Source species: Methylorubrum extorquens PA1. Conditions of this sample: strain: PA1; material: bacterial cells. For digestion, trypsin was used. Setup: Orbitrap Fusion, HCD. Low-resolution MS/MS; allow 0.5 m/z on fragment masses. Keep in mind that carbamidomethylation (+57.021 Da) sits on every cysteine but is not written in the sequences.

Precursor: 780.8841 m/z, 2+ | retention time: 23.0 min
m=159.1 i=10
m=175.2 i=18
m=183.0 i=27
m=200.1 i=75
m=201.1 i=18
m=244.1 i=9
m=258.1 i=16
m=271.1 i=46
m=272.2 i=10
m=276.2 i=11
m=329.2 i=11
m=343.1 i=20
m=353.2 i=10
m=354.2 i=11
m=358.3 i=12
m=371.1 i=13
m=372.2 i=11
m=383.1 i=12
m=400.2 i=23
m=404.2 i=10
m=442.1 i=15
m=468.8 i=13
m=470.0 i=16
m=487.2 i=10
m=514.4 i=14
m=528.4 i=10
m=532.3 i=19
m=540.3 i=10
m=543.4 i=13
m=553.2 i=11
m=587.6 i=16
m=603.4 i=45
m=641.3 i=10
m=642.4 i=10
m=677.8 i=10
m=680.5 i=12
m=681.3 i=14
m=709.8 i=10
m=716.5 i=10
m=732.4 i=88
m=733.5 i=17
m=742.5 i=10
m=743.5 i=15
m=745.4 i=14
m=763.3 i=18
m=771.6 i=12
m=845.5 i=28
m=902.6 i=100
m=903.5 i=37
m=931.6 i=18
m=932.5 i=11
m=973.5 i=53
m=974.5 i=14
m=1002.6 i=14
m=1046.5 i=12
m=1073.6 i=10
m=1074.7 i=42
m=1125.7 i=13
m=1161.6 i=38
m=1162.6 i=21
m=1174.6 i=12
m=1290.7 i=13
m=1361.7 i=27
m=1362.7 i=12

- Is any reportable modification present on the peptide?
  Negative.

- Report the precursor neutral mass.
  Applying (m/z − 1.00728) × 2 yields 1559.754 Da.

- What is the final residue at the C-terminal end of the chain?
  R = arginine.

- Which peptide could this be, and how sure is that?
  1. AQAESTAGIEAQQTR | 99%

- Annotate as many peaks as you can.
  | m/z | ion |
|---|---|
| 175.2 | y1 |
| 183.0 | b2-NH3 |
| 200.1 | b2 |
| 271.1 | b3 |
| 276.2 | y2 |
| 383.1 | b4-NH3 |
| 400.2 | b4 |
| 404.2 | y3 |
| 487.2 | b5 |
| 532.3 | y4 |
| 603.4 | y5 |
| 641.3 | b7-H2O |
| 716.5 | b8 |
| 732.4 | y6 |
| 733.5 | y6 13C |
| 745.4 | y14(2+) |
| 845.5 | y7 |
| 902.6 | y8 |
| 903.5 | y8 13C |
| 973.5 | y9 |
| 974.5 | y9 13C |
| 1074.7 | y10 |
| 1161.6 | y11 |
| 1162.6 | y11 13C |
| 1290.7 | y12 |
| 1361.7 | y13 |
| 1362.7 | y13 13C |

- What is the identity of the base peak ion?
  m/z 902.6 is due to y8, that is, the last 8 residues (GIEAQQTR), charge 1+.

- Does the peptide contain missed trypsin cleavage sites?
  No site was missed.

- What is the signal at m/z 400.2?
  Peak at m/z 400.2, assigned b4: the first 4 residues (AQAE), charge 1+.